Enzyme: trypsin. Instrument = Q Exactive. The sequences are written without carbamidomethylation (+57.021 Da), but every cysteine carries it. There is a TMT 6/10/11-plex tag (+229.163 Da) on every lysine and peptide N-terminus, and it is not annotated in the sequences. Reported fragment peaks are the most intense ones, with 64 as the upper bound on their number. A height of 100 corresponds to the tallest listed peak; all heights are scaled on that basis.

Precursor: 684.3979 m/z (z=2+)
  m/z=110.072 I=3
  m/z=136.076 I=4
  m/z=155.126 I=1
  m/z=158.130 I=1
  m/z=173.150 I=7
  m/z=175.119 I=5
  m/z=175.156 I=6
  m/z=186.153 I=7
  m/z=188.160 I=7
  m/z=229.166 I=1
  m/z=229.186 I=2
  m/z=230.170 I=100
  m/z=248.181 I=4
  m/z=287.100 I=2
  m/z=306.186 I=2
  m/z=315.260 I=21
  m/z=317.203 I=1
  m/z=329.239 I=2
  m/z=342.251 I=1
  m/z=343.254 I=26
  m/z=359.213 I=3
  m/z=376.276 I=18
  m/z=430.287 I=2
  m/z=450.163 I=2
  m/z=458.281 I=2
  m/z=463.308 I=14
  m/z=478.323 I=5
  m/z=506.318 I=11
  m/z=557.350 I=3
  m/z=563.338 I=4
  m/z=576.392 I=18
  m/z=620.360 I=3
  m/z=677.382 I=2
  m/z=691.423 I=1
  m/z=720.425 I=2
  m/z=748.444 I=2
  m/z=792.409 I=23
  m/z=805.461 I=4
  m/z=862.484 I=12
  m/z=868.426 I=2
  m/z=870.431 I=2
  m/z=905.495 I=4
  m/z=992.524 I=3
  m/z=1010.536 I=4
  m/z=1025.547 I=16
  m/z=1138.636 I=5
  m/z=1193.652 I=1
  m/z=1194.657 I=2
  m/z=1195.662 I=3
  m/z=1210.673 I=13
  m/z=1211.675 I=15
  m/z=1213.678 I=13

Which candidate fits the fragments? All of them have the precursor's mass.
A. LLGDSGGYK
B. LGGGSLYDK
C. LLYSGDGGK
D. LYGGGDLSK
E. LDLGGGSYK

The answer is D. The b and y ions that match come to 4 for A, 4 for B, 4 for C, 16 for D and 5 for E.

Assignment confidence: near certain, 99%
Fragment ions:
136.08	imm. Y
230.17	cleaved tag
287.10	int GGGD
315.26	a1+
343.25	b1+
376.28	y1+
463.31	y2+
478.32	a2+
506.32	b2+
563.34	b3+
576.39	y3+
620.36	b4+
677.38	b5+
691.42	y4+
748.44	y5+
792.41	b6+
805.46	y6+
862.48	y7+
905.50	b7+
992.52	b8+
1025.55	y8+